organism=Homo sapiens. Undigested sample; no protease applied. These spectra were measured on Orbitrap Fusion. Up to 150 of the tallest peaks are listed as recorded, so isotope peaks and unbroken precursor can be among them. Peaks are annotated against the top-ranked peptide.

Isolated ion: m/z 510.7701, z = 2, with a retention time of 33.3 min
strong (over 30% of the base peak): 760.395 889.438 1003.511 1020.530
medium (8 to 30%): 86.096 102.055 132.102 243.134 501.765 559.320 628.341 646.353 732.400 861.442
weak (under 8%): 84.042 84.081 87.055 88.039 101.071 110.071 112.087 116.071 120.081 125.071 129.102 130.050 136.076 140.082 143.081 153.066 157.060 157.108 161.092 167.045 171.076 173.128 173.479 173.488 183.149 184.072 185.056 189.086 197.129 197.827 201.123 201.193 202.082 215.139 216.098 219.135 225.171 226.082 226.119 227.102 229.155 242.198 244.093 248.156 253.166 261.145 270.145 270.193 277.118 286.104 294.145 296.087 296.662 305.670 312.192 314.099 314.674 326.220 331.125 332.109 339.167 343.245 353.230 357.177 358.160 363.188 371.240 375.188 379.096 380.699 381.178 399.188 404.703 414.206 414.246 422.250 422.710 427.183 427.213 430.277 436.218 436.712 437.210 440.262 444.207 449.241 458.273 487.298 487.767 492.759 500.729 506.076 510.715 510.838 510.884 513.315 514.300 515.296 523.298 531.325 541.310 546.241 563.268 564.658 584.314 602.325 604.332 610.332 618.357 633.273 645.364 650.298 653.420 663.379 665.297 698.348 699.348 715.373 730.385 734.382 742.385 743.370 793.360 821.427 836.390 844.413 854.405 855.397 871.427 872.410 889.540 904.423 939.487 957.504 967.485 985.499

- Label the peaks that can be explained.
  - immonium L/I, 86.096
- immonium N, 87.055
- immonium E, 102.055
- immonium R-NH3, 112.087
- y1, 132.102
- int. TS-CO, 161.092
- int. TS-H2O, 171.076
- int. SN-H2O, 184.072
- int. TS, 189.086
- int. LT-H2O, 197.129
- int. SN, 202.082
- int. LT, 215.139
- int. NE-CO, 216.098
- int. NE-H2O, 226.082
- a2, 242.198
- y2-H2O, 243.134
- int. NE, 244.093
- b2-NH3, 253.166
- y2, 261.145
- b2, 270.193
- b6-H2O++, 314.674
- int. SNE, 331.125
- a3, 343.245
- b3-H2O, 353.230
- y3-H2O, 357.177
- y3-NH3, 358.160
- b3, 371.240
- y3, 375.188
- b7++, 380.699
- a4, 430.277
- b8-H2O++, 436.218
- b8-NH3++, 436.712
- b8-NH3++ iso1, 437.210
- b4-H2O, 440.262
- y4-H2O, 444.207
- b4, 458.273
- precursor-H2O++, 501.765
- a5, 531.325
- b5-H2O, 541.310
- y5-NH3, 546.241
- b5, 559.320
- y5, 563.268
- a6, 618.357
- b6-H2O, 628.341
- y6-NH3, 633.273
- b6, 646.353
- y6, 650.298
- a7, 732.400
- b7-H2O, 742.385
- b7-NH3, 743.370
- b7, 760.395
- a8, 861.442
- b8-H2O, 871.427
- b8-NH3, 872.410
- b8, 889.438
- precursor, 1020.530

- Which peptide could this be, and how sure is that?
  #1 RLTSTSNEL [99%]

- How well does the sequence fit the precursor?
  Theoretical m/z = 510.7696, thus error = +0.9 ppm.

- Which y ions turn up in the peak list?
  y1, y2, y3, y5 and y6.

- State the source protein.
  UV radiation resistance-associated gene protein (UVRAG, Q9P2Y5), residues 225 to 233.